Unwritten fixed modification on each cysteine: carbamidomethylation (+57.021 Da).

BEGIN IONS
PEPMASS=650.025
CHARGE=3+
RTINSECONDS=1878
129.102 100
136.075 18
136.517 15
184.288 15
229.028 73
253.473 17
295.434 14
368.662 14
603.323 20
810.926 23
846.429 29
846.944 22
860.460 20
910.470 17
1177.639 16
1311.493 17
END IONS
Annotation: y5+ = 603.323, y7+ = 860.460, y15++ = 810.926, y16++ = 846.429, y17++ = 910.470, b2++ = 129.102, immonium Y = 136.075
Best candidate: KKALAAAGYDVEKNNSRI
Probability: 90%
Calculated mass: 1947.0538 Da
Share of listed intensity explained: 53%
Bond coverage: 5 of 17
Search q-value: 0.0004

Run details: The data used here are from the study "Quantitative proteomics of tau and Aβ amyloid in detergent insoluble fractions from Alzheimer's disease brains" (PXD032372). Organism of origin: Homo sapiens. Experimental condition: material: frontal cortex; clinical group: Alzheimer's disease. Protein digestion was performed with Lys-N. Instrument used: Orbitrap Eclipse. Fragmentation used: HCD.